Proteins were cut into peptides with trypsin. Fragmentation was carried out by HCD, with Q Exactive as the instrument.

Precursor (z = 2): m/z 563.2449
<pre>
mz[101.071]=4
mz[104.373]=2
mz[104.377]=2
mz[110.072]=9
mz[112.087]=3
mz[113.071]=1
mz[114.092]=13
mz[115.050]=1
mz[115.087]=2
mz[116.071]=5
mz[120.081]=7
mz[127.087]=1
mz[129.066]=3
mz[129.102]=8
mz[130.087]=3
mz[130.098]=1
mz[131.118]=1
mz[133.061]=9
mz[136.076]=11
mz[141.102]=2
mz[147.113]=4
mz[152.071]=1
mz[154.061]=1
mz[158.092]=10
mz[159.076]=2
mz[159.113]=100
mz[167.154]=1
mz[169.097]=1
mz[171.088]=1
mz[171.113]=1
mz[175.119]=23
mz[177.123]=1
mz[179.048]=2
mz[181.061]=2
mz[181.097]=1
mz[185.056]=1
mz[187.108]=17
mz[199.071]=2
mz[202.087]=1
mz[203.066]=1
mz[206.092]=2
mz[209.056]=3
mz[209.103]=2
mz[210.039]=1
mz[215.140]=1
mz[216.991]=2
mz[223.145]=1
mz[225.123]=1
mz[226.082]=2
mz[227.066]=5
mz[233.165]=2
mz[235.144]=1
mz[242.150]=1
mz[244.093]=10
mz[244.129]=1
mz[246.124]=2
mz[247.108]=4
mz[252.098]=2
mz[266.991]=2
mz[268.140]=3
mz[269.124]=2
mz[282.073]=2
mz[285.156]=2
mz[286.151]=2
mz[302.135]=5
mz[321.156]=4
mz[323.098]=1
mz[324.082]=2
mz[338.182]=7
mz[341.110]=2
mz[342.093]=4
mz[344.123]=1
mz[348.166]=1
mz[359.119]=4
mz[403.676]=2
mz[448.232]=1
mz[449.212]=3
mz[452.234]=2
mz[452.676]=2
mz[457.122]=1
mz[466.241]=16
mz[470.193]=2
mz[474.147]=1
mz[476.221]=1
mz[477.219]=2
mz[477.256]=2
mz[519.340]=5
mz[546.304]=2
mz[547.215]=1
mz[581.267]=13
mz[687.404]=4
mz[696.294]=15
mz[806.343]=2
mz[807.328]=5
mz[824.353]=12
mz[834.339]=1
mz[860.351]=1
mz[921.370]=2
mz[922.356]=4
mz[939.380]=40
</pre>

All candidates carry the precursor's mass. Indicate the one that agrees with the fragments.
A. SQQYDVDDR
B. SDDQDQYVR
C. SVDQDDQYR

C, peptide SVDQDDQYR. Matched b and y ions stand at 1 for A, 2 for B and 10 for C.

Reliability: 99%
Identified fragments: 175.119 y1, 338.182 y2, 466.241 y3, 581.267 y4, 696.294 y5, 824.353 y6, 939.380 y7, 470.193 y7^2, 187.108 b2, 302.135 b3, 158.092 y1-NH3, 321.156 y2-NH3, 448.232 y3-H2O, 449.212 y3-NH3, 806.343 y6-H2O, 807.328 y6-NH3, 403.676 y6-H2O^2, 921.370 y7-H2O, 922.356 y7-NH3, 169.097 b2-H2O, 159.113 a2, 244.093 internal DQ, 359.119 internal DQD, 474.147 internal DQDD, 101.071 immonium Q, 112.087 immonium R-NH3, 136.076 immonium Y